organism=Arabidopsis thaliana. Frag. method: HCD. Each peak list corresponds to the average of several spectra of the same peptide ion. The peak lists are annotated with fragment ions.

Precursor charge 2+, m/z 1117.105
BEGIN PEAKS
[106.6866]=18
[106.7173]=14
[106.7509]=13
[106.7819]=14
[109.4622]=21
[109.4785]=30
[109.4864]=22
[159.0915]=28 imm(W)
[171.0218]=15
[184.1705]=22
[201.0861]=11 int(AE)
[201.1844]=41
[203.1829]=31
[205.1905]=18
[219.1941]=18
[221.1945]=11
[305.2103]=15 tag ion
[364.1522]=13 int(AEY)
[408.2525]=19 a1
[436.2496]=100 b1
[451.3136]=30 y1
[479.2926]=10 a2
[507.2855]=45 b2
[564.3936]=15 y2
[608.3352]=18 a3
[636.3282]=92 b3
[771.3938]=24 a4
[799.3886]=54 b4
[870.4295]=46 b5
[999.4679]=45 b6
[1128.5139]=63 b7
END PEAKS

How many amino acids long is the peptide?
It contains 13 residues.

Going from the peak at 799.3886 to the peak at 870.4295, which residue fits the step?
The peaks are 71.0409 apart, matching alanine (A) with residue mass 71.0371.

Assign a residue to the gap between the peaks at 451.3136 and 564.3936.
It works out to 113.0800, which fits leucine or isoleucine (L/I) (residue mass 113.0841).

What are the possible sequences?
(itraq8)-MAEYAEELWELLK(itraq8)
Chance of being right: 0.99

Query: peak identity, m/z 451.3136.
The ion at m/z 451.3136 is y1, corresponding to the last residue (K), charge 1+.

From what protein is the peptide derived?
Ferredoxin--NADP reductase, leaf isozyme 1, chloroplastic (LFNR1, Q9FKW6), residues 297 to 309.

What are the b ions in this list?
b1, b2, b3, b4, b5, b6 and b7.